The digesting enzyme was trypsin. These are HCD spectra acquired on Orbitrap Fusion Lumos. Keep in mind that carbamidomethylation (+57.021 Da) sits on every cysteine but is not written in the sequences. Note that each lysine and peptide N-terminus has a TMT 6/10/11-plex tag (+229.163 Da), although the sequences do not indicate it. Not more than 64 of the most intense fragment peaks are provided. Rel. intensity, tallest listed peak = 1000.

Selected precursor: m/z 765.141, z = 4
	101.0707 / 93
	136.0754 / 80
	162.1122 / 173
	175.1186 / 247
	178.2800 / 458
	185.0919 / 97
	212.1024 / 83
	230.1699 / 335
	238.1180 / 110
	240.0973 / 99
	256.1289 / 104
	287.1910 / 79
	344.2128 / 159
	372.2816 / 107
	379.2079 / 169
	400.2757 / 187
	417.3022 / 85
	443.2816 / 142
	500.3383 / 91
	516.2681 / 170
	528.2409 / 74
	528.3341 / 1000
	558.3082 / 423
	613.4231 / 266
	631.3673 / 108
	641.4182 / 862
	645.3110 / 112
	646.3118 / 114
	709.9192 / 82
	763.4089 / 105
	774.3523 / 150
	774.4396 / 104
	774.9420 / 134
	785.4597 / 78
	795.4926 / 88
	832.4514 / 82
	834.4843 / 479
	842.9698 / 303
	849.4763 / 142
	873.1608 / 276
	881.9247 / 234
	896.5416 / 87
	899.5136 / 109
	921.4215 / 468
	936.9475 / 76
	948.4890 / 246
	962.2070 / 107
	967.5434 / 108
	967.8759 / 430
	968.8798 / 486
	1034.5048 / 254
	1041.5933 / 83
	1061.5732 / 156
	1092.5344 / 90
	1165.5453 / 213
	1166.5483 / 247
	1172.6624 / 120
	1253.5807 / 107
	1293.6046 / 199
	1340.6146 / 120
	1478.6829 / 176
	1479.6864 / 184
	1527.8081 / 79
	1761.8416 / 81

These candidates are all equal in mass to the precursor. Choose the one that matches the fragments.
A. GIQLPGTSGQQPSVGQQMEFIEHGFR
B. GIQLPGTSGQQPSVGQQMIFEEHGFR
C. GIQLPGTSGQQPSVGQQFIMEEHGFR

Option: B; peptide: GIQLPGTSGQQPSVGQQMIFEEHGFR. b and y ions matched in the spectrum: 15 for A, 17 for B and 15 for C.

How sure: almost certain, 99%
Annotated peaks: [(101.0707, "immonium Q"), (175.1186, "y1"), (230.1699, "tag ion"), (238.1180, "internal-PGT-H2O"), (256.1289, "internal-PGT"), (287.1910, "b1"), (372.2816, "a2"), (379.2079, "y3"), (400.2757, "b2"), (500.3383, "a3"), (516.2681, "y4"), (528.2409, "internal-PGTSGQ"), (528.3341, "b3"), (613.4231, "a4"), (641.4182, "b4"), (645.3110, "y5"), (774.3523, "y6"), (795.4926, "b6"), (896.5416, "b7"), (921.4215, "y7"), (1034.5048, "y8"), (1165.5453, "y9"), (1166.5483, "y9+i"), (1293.6046, "y10"), (1478.6829, "y12"), (1479.6864, "y12+i"), (1761.8416, "y15")]